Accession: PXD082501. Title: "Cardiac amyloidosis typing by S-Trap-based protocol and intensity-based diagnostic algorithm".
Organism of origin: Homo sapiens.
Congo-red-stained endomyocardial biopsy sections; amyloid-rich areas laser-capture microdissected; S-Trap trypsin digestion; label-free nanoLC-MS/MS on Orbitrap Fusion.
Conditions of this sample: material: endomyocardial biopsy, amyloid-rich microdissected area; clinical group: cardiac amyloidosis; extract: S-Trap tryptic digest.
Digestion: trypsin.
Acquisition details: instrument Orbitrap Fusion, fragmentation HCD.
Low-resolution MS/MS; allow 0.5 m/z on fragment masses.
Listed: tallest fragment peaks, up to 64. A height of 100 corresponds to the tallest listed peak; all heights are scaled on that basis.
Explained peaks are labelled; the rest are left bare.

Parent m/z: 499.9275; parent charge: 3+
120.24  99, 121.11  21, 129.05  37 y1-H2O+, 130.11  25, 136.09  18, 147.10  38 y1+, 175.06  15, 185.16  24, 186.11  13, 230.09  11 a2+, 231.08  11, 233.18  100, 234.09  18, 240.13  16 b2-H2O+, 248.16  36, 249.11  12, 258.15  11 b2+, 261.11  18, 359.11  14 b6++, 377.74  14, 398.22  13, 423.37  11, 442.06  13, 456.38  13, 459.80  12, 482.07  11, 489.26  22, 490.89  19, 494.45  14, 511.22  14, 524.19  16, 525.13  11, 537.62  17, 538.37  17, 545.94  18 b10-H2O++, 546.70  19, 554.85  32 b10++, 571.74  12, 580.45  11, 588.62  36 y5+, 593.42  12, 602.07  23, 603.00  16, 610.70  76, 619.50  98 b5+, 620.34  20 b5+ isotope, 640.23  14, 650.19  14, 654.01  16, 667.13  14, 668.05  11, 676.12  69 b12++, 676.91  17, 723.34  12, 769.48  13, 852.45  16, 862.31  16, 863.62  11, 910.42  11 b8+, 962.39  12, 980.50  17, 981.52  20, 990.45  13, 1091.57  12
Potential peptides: {"KEHHSPHGPTRSK": 0.80, "AEGTTYRDELLTK as its M+1 isotope": 0.05, "another sequence or form": 0.15}
More than one sequence is compatible with the scan.
Precursor neutral mass: 1496.761 Da